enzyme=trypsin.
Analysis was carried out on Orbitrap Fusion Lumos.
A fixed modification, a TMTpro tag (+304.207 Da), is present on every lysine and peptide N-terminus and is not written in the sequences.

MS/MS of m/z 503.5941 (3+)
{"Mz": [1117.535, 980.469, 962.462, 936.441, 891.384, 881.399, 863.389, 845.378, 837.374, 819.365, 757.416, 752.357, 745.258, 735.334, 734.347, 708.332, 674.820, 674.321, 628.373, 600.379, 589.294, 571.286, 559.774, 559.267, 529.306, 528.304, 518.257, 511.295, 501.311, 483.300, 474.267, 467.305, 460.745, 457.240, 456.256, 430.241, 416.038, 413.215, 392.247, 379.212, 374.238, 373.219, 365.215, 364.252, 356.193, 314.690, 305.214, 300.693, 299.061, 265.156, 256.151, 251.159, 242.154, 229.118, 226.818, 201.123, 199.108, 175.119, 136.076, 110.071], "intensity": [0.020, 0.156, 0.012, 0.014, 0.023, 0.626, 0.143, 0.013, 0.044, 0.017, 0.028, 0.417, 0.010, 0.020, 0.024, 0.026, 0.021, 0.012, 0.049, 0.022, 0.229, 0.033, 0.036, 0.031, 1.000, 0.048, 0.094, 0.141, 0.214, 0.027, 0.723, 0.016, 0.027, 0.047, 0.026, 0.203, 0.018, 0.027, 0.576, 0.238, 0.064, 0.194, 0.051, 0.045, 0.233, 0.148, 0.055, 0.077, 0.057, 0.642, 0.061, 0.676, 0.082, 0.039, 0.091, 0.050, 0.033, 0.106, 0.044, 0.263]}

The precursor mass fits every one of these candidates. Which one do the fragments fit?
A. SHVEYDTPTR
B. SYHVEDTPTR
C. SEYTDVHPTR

Result: A, SHVEYDTPTR.

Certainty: 99%
Peak labels: 175.12 is y1, 373.22 is y3, 474.27 is y4, 589.29 is y5, 752.36 is y6, 881.40 is y7, 980.47 is y8, 1117.54 is y9, 559.27 is y9^2+, 392.25 is b1, 529.31 is b2, 265.16 is b2^2+, 628.37 is b3, 314.69 is b3^2+, 757.42 is b4, 379.21 is b4^2+, 460.75 is b5^2+, 518.26 is b6^2+, 356.19 is y3-NH3, 456.26 is y4-H2O, 457.24 is y4-NH3, 571.29 is y5-H2O, 734.35 is y6-H2O, 735.33 is y6-NH3, 863.39 is y7-H2O, 962.46 is y8-H2O, 511.30 is b2-H2O, 256.15 is b2-H2O^2+, 559.77 is b7-H2O^2+, 364.25 is a1, 501.31 is a2, 600.38 is a3, 199.11 is int(TP), 201.12 is int(VE-CO), 229.12 is int(VE), 110.07 is imm. H, 136.08 is imm. Y, 305.21 is intact tag